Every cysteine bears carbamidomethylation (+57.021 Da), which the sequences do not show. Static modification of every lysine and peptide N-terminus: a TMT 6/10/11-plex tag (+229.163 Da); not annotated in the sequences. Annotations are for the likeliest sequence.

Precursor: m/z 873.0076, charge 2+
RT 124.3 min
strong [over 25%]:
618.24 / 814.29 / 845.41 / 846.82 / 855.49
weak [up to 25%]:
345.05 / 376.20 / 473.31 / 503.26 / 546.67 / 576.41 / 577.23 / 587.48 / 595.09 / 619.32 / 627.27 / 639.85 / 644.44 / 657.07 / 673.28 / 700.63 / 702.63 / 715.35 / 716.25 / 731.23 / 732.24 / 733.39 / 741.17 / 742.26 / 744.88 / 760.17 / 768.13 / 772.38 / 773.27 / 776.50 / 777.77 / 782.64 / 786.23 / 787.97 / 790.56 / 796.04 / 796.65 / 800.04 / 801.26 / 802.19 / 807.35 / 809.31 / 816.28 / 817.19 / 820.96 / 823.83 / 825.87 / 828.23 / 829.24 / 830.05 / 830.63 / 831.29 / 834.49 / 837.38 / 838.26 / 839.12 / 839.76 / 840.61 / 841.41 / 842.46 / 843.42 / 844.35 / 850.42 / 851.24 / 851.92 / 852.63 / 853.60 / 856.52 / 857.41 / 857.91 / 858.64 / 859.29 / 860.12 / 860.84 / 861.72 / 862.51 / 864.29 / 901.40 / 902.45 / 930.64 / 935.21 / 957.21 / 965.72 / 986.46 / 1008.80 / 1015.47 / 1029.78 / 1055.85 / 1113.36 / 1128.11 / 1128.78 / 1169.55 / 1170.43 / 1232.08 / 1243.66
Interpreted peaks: 376.20 y1; 576.41 y3; 901.40 y6; 345.05 b1; 503.26 b3; 618.24 b4; 731.23 b5; 844.35 b6; 1169.55 b9; 577.23 y3 iso1; 619.32 b4 iso1
Matches:
1. DSADLLPLDSLK (probable)
Modifications: only the fixed ones
Theoretical neutral mass: 1744.0024 Da
Intensity explained: 12%
Residues whose order the peaks leave open: S2-A3, P7-D9, S10-L11

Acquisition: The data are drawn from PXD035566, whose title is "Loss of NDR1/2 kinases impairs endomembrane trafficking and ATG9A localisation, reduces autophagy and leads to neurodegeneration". The sample was taken from Mus musculus. Recorded for this sample: strain: C57BL/6J background; material: hippocampus; time: postnatal day 20; extract: total proteome (phospho-enrichment flow-through), high-pH reversed-phase fraction; tmt mix: 5 control and 5 Ndr1/2 double knockout hippocampi; fraction: high-pH fraction 4. For digestion, trypsin was used. Instrument used: Orbitrap Eclipse. Fragmentation used: CID. Low-resolution MS/MS; allow 0.5 m/z on fragment masses.